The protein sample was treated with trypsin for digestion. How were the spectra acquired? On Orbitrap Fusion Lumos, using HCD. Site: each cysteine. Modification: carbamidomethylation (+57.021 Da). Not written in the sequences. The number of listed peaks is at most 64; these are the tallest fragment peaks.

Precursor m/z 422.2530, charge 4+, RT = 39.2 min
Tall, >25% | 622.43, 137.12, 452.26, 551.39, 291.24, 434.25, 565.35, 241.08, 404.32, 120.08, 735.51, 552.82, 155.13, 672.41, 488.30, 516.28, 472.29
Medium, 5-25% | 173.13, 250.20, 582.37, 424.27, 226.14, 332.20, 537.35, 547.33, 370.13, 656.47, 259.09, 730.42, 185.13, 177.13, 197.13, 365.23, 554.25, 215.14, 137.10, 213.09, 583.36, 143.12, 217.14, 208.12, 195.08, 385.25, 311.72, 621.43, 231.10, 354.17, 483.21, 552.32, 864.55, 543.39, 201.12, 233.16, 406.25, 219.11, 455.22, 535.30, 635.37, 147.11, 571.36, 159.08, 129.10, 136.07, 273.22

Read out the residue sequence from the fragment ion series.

The precursor at m/z 422.2530, charge 4+, has a neutral mass of 1684.983 Da.

From a start of water plus a proton (19.018), the y ions read from the C-terminal end:
y1 155.13: +136.11 = K(+8.01)
y2 291.24: +136.11 = K(+8.01)
y3 404.32: +113.08 = L/I
y4 551.39: +147.07 = F
y5 622.43: +71.04 = A
y6 735.51: +113.08 = L/I
y7 864.55: +129.04 = E
Subtracting the last y ion from MH+: 821.44 = a gap (residues unknown)

Start at 1.007 (a proton) and follow the b series from the N-terminus:
b? 365.23: +364.22 = a gap (residues unknown)
b? 452.26: +87.03 = S
b? 565.35: +113.09 = L/I

Joining the ladders at b 565.35 and y 864.55: 257.10 = possibly A + W, or C(+57.02) + P, or E + Q (order not shown)

Reading, N- to C-terminus: {364.22}SL{257.10}ELAFLK[+8.0142]K[+8.0142] (unresolved stretches are given as masses). L is written for L/I.

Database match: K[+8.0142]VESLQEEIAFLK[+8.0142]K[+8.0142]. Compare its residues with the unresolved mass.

K[+8.0142]VE weighs 364.220, for the gap of 364.22.
QE weighs 257.101, for the gap of 257.10.
Total: 1684.983 Da calculated, 1684.983 Da from the precursor.

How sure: 0.99
Peak labels: 120.08 F immonium | 137.12 y1-H2O | 155.13 y1 | 173.13 int(SL-CO) | 185.13 int(IA) | 201.12 int(SL) | 219.11 int(AF) | 231.10 int(EE-CO) | 241.08 int(EE-H2O) | 250.20 int(LK[+8.0142]) | 259.09 int(EE) | 273.22 y2-H2O | 291.24 y2 | 311.72 y5(2+) | 332.20 int(IAF) | 365.23 b3 | 404.32 y3 | 424.27 y7-NH3(2+) | 434.25 b4-H2O | 452.26 b4 | 488.30 y8-H2O(2+) | 537.35 a5 | 547.33 b5-H2O | 551.39 y4 | 552.32 y9-H2O(2+) | 552.82 y9-NH3(2+) | 565.35 b5 | 622.43 y5 | 735.51 y6 | 864.55 y7